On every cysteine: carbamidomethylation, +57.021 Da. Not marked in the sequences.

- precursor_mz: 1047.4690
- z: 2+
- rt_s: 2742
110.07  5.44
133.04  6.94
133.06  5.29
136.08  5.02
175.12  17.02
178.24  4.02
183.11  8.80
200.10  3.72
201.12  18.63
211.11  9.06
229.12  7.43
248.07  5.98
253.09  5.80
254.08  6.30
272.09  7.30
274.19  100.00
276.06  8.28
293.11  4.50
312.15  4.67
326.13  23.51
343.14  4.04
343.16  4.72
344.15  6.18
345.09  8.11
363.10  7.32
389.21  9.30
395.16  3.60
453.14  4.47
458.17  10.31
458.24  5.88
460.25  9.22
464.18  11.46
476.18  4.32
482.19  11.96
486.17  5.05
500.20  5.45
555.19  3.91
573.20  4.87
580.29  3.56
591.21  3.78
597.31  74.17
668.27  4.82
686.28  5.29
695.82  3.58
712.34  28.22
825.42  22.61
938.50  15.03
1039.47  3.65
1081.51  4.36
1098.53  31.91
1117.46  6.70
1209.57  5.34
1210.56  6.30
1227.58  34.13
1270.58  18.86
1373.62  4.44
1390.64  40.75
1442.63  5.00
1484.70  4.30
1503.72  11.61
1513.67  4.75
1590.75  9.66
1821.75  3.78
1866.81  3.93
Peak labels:
- 175.12: y(1) +R
- 274.19: y(2) +V
- 389.21: y(3) +D
- 460.25: y(4) +A
- 597.31: y(5) +H
- 712.34: y(6) +D
- 825.42: y(7) +I
- 938.50: y(8) +I
- 1098.53: y(9) +C
- 1227.58: y(10) +E
- 1390.64: y(11) +Y
- 695.82: y(11)(2+)
- 1503.72: y(12) +L
- 1590.75: y(13) +S
- 229.12: b(2) +EV
- 344.15: b(3) +D
- 591.21: b(5) +CS
- 580.29: y(5)-17
- 1081.51: y(9)-17
- 1209.57: y(10)-18
- 1373.62: y(11)-17
- 211.11: b(2)-18
- 326.13: b(3)-18
- 486.17: b(4)-18
- 573.20: b(5)-18
- 686.28: b(6)-18
- 201.12: a(2)
- 248.07: internal CS
- 253.09: internal DH
- 276.06: internal DC
- 293.11: internal YE
- 345.09: internal DCS-18
- 363.10: internal DCS
- 453.14: internal YEC
- 476.18: internal DCSL
- 110.07: H immonium
- 133.04: C(cam) immonium
- 136.08: Y immonium
- 1210.56: y(10)-18 isotope
What it could be: {"EVDCSLYECIIDHADVR": "99%"}
PTMs: only the fixed ones | Precursor error: +1.9 ppm | Bond coverage: 15 of 16

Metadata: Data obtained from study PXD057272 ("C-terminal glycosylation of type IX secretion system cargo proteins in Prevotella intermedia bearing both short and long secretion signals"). The sample was taken from Prevotella intermedia ATCC 25611 = DSM 20706. Sample conditions: strain: ATCC 25611; medium: brain-heart infusion and tryptic soy broth with hemin, vitamin K and cysteine; time: 24 h growth. Proteolysis was carried out with trypsin. Mass spectrometer used: Orbitrap Fusion Lumos.